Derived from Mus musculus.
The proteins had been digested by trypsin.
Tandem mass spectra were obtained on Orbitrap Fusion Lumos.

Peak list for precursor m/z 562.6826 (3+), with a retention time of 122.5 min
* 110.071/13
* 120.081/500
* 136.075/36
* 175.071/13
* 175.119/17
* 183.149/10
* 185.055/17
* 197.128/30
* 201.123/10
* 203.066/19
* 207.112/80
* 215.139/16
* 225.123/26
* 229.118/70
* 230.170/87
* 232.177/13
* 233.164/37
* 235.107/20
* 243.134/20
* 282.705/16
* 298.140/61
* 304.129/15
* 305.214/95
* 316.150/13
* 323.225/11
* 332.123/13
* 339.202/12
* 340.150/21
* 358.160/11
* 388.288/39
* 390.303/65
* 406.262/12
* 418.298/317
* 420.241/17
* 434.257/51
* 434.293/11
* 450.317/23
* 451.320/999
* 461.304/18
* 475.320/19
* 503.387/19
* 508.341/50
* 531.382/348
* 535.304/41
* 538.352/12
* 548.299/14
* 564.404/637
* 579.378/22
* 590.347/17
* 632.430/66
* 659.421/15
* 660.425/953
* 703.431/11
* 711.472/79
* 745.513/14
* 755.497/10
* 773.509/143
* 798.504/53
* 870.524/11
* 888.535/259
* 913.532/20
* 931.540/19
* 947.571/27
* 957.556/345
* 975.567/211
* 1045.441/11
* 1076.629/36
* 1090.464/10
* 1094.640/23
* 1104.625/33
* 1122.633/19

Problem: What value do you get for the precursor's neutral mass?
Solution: M = (m/z − 1.00728) × 3 = 1685.026 Da.

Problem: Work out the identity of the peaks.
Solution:
y1: 451.320
y2: 564.404
y2++: 282.705
y3: 711.472
y4: 798.504
y5: 913.532
b1: 418.298
b2: 531.382
b3: 660.425
b4: 773.509
b5: 888.535
b6: 975.567
b7: 1122.633
y1-NH3: 434.293
b4-H2O: 755.497
b5-H2O: 870.524
b6-H2O: 957.556
b7-H2O: 1104.625
a1: 390.303
a2: 503.387
a3: 632.430
a4: 745.513
a6: 947.571
a7: 1094.640
int(DS-CO): 175.071
int(DS-H2O): 185.055
int(LD-CO): 201.123
int(DS): 203.066
int(SF-CO): 207.112
int(LE-CO): 215.139
int(LE-H2O): 225.123
int(LD): 229.118
int(SF): 235.107
int(LE): 243.134
int(LDS-H2O): 298.140
int(LDS): 316.150
int(ELD-H2O): 340.150
int(ELD): 358.160
imm. F: 120.081
whole tag: 305.214

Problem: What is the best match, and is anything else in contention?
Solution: [TMTpro]-LLELDSFLK[TMTpro]
Assignment confidence: 0.99

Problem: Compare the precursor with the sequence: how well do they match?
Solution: Using the theoretical m/z of 562.6826, one obtains an error of 0.0 ppm.